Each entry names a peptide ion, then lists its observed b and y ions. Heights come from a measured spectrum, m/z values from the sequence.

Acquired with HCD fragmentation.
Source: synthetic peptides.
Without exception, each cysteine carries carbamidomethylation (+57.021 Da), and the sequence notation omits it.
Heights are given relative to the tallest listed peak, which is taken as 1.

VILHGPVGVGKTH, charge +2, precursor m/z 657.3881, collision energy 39
Ion at 156.077, int. 1.00 = y1 / Ion at 213.160, int. 0.35 = b2 / Ion at 257.124, int. 0.36 = y2 / Ion at 326.244, int. 0.03 = b3 / Ion at 385.219, int. 0.07 = y3 /
Ion at 397.730, int. 0.01 = y8(2+) / Ion at 426.240, int. 0.02 = y9(2+) / Ion at 442.241, int. 0.19 = y4 / Ion at 463.303, int. 0.09 = b4 / Ion at 494.770, int. 0.16 = y10(2+) /
Ion at 520.324, int. 0.11 = b5 / Ion at 541.309, int. 0.05 = y5 / Ion at 551.312, int. 0.02 = y11(2+) / Ion at 598.331, int. 0.18 = y6 / Ion at 607.854, int. 0.01 = y12(2+) /
Ion at 617.377, int. 0.01 = b6 / Ion at 697.399, int. 0.05 = y7 / Ion at 716.445, int. 0.02 = b7 / Ion at 773.467, int. 0.05 = b8 / Ion at 794.452, int. 0.14 = y8 /
Ion at 851.473, int. 0.27 = y9 / Ion at 872.535, int. 0.03 = b9 / Ion at 929.557, int. 0.02 = b10 / Ion at 988.532, int. 0.08 = y10 / Ion at 1057.652, int. 0.01 = b11 /
Ion at 1101.616, int. 0.03 = y11 / Ion at 1214.700, int. 0.01 = y12

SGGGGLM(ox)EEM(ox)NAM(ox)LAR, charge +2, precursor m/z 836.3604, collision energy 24
Ion at 145.061, int. 0.01 = b2 / Ion at 175.119, int. 0.78 = y1 / Ion at 202.082, int. 0.01 = b3 / Ion at 246.156, int. 0.69 = y2 / Ion at 259.104, int. 0.05 = b4 /
Ion at 316.125, int. 0.19 = b5 / Ion at 359.240, int. 0.63 = y3 / Ion at 429.209, int. 0.54 = b6 / Ion at 506.276, int. 0.58 = y4 / Ion at 576.245, int. 0.35 = b7 /
Ion at 577.313, int. 0.35 = y5 / Ion at 622.259, int. 0.35 = y10(2+) / Ion at 678.801, int. 0.36 = y11(2+) / Ion at 691.356, int. 0.50 = y6 / Ion at 705.287, int. 0.29 = b8 /
Ion at 707.312, int. 0.30 = y12(2+) / Ion at 735.823, int. 0.45 = y13(2+) / Ion at 764.334, int. 1.00 = y14(2+) / Ion at 792.844, int. 0.22 = y15(2+) / Ion at 834.330, int. 0.26 = b9 /
Ion at 838.391, int. 0.64 = y7 / Ion at 967.434, int. 0.71 = y8 / Ion at 981.365, int. 0.12 = b10 / Ion at 1095.408, int. 0.10 = b11 / Ion at 1096.476, int. 0.83 = y9 /
Ion at 1166.445, int. 0.14 = b12 / Ion at 1243.512, int. 0.90 = y10 / Ion at 1313.481, int. 0.14 = b13 / Ion at 1356.596, int. 0.06 = y11 / Ion at 1413.617, int. 0.03 = y12 /
Ion at 1426.565, int. 0.16 = b14 / Ion at 1497.602, int. 0.19 = b15

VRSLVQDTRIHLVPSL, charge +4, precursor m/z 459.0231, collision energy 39
Ion at 110.071, int. 0.25 = immonium H / Ion at 132.102, int. 0.27 = y1 / Ion at 219.134, int. 0.04 = y2 / Ion at 256.177, int. 0.03 = b2 / Ion at 316.187, int. 0.03 = y3 /
Ion at 342.214, int. 0.01 = b6(2+) / Ion at 343.209, int. 0.06 = b3 / Ion at 435.918, int. 0.07 = b11(3+) / Ion at 456.293, int. 0.16 = b4 / Ion at 497.628, int. 0.02 = y13(3+) /
Ion at 528.301, int. 0.27 = b9(2+) / Ion at 555.361, int. 0.07 = b5 / Ion at 575.833, int. 0.02 = y10(2+) / Ion at 584.844, int. 0.17 = b10(2+) / Ion at 653.373, int. 1.00 = b11(2+) /
Ion at 683.420, int. 0.02 = b6 / Ion at 709.915, int. 0.22 = b12(2+) / Ion at 759.449, int. 0.07 = b13(2+) / Ion at 798.447, int. 0.29 = b7

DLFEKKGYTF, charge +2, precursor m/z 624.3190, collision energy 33
Ion at 166.086, int. 0.65 = y1 / Ion at 229.118, int. 1.00 = b2 / Ion at 267.134, int. 0.72 = y2 / Ion at 372.208, int. 0.02 = y6(2+) / Ion at 376.187, int. 0.20 = b3 /
Ion at 409.724, int. 0.02 = b7(2+) / Ion at 430.197, int. 0.01 = y3 / Ion at 436.729, int. 0.10 = y7(2+) / Ion at 491.256, int. 0.02 = b8(2+) / Ion at 505.229, int. 0.05 = b4 /
Ion at 510.263, int. 0.78 = y8(2+) / Ion at 541.779, int. 0.05 = b9(2+) / Ion at 566.805, int. 0.18 = y9(2+) / Ion at 615.314, int. 0.39 = y5 / Ion at 633.324, int. 0.01 = b5 /
Ion at 743.409, int. 0.32 = y6 / Ion at 761.419, int. 0.03 = b6 / Ion at 818.441, int. 0.06 = b7 / Ion at 872.451, int. 0.28 = y7 / Ion at 981.504, int. 0.07 = b8 /
Ion at 1019.520, int. 0.25 = y8 / Ion at 1082.552, int. 0.01 = b9

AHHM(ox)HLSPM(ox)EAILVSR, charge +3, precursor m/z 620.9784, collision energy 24
Ion at 175.119, int. 0.05 = y1 / Ion at 209.103, int. 0.31 = b2 / Ion at 262.151, int. 0.04 = y2 / Ion at 361.219, int. 0.04 = y3 / Ion at 372.174, int. 0.04 = b6(2+) /
Ion at 415.690, int. 0.19 = b7(2+) / Ion at 474.303, int. 0.18 = y4 / Ion at 516.281, int. 1.00 = y9(2+) / Ion at 559.797, int. 0.12 = y10(2+) / Ion at 587.388, int. 0.16 = y5 /
Ion at 602.255, int. 0.14 = b10(2+) / Ion at 630.257, int. 0.10 = b5 / Ion at 637.774, int. 0.14 = b11(2+) / Ion at 658.425, int. 0.04 = y6 / Ion at 694.316, int. 0.12 = b12(2+) /
Ion at 743.341, int. 0.05 = b6 / Ion at 787.467, int. 0.05 = y7 / Ion at 826.916, int. 0.27 = y14(2+) / Ion at 830.373, int. 0.28 = b7 / Ion at 1031.555, int. 0.13 = y9 /
Ion at 1118.587, int. 0.05 = y10

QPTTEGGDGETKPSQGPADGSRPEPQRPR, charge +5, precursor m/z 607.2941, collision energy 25
Ion at 226.119, int. 0.03 = b2 / Ion at 327.196, int. 0.24 = y5(2+) / Ion at 393.883, int. 0.37 = y10(3+) / Ion at 488.255, int. 0.09 = y13(3+) / Ion at 507.262, int. 0.09 = y14(3+) /
Ion at 578.959, int. 0.06 = y16(3+) / Ion at 590.321, int. 0.07 = y10(2+) / Ion at 601.270, int. 0.09 = b12(2+) / Ion at 611.310, int. 1.00 = y17(3+) / Ion at 654.008, int. 0.05 = y18(3+) /
Ion at 683.353, int. 0.04 = y12(2+) / Ion at 687.691, int. 0.07 = y19(3+) / Ion at 730.705, int. 0.03 = y20(3+) / Ion at 731.879, int. 0.07 = y13(2+) / Ion at 749.712, int. 0.09 = y21(3+) /
Ion at 760.390, int. 0.08 = y14(2+) / Ion at 807.062, int. 0.03 = y23(3+) / Ion at 826.069, int. 0.15 = y24(3+) / Ion at 869.083, int. 0.04 = y25(3+) / Ion at 916.462, int. 0.03 = y17(2+)

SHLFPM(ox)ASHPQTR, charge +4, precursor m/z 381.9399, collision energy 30
Ion at 175.119, int. 0.11 = y1 / Ion at 225.098, int. 0.59 = b2 / Ion at 243.129, int. 0.02 = b4(2+) / Ion at 251.143, int. 0.60 = y4(2+) / Ion at 276.167, int. 0.13 = y2 /
Ion at 291.655, int. 0.01 = b5(2+) / Ion at 319.672, int. 0.11 = y5(2+) / Ion at 338.182, int. 0.67 = b3 / Ion at 347.503, int. 0.08 = y9(3+) / Ion at 363.188, int. 0.06 = y6(2+) /
Ion at 398.707, int. 0.19 = y7(2+) / Ion at 404.225, int. 0.25 = y3 / Ion at 472.224, int. 0.07 = y8(2+) / Ion at 485.251, int. 0.45 = b4 / Ion at 501.278, int. 1.00 = y4 /
Ion at 520.751, int. 0.06 = y9(2+) / Ion at 582.303, int. 0.04 = b5 / Ion at 638.337, int. 0.11 = y5 / Ion at 725.369, int. 0.07 = y6 / Ion at 796.406, int. 0.09 = y7

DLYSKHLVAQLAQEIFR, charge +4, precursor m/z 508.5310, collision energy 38
Ion at 175.119, int. 0.51 = y1 / Ion at 218.139, int. 0.04 = y3(2+) / Ion at 229.118, int. 0.42 = b2 / Ion at 322.187, int. 0.52 = y2 / Ion at 372.687, int. 0.01 = b6(2+) /
Ion at 392.182, int. 0.09 = b3 / Ion at 429.229, int. 0.12 = b7(2+) / Ion at 435.271, int. 0.68 = y3 / Ion at 478.764, int. 0.14 = b8(2+) / Ion at 479.214, int. 0.03 = b4 /
Ion at 514.282, int. 0.14 = b9(2+) / Ion at 564.314, int. 0.93 = y4 / Ion at 578.311, int. 0.25 = b10(2+) / Ion at 634.854, int. 0.05 = b11(2+) / Ion at 692.373, int. 1.00 = y5 /
Ion at 744.367, int. 0.06 = b6 / Ion at 763.410, int. 0.16 = y6 / Ion at 857.452, int. 0.15 = b7 / Ion at 876.494, int. 0.01 = y7 / Ion at 956.520, int. 0.11 = b8 /
Ion at 1027.557, int. 0.13 = b9 / Ion at 1155.616, int. 0.05 = b10

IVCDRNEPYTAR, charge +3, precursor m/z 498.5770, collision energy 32
Ion at 175.119, int. 0.04 = y1 / Ion at 213.160, int. 0.05 = b2 / Ion at 246.156, int. 0.01 = y2 / Ion at 304.164, int. 0.02 = y5(2+) / Ion at 347.204, int. 0.03 = y3 /
Ion at 373.190, int. 0.01 = b3 / Ion at 379.684, int. 0.01 = b6(2+) / Ion at 444.206, int. 0.01 = b7(2+) / Ion at 503.757, int. 0.07 = y8(2+) / Ion at 510.267, int. 0.03 = y4 /
Ion at 561.270, int. 0.06 = y9(2+) / Ion at 607.320, int. 0.13 = y5 / Ion at 641.286, int. 1.00 = y10(2+) / Ion at 644.318, int. 0.01 = b5 / Ion at 690.820, int. 0.50 = y11(2+) /
Ion at 736.362, int. 0.01 = y6 / Ion at 758.361, int. 0.01 = b6 / Ion at 850.405, int. 0.01 = y7 / Ion at 887.404, int. 0.02 = b7

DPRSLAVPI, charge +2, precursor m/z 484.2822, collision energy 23
Ion at 132.102, int. 0.01 = y1 / Ion at 229.155, int. 1.00 = y2 / Ion at 320.674, int. 0.01 = b6(2+) / Ion at 328.223, int. 0.02 = y3 / Ion at 370.208, int. 0.02 = b7(2+) /
Ion at 418.735, int. 0.05 = b8(2+) / Ion at 426.769, int. 0.01 = y8(2+) / Ion at 569.304, int. 0.01 = b5 / Ion at 640.341, int. 0.05 = b6 / Ion at 739.410, int. 0.67 = b7 /
Ion at 836.462, int. 0.01 = b8